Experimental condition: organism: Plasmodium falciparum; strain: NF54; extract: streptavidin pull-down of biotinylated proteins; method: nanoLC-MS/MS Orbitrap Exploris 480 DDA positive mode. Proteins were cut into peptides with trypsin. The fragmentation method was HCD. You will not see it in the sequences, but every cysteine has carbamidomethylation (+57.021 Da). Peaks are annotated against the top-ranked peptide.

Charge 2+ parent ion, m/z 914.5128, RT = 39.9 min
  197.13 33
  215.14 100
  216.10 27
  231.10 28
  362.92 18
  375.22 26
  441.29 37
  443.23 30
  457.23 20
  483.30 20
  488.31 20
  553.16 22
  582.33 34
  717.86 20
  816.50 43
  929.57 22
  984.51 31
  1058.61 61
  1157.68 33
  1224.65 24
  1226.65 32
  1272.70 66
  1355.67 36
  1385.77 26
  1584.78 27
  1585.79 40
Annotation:
375.22 y3+
488.31 y4+
816.50 y7+
929.57 y8+
1058.61 y9+
1157.68 y10+
1272.70 y11+
1385.77 y12+
443.23 b4+
Candidates, best first:
1. LSQNLDVELTNLIVEK (99%)
Molecular formula: C80H138N20O28
Monoisotopic mass: 1826.9989 Da
Explained intensity: 37%
Cleavages seen: 8 of 15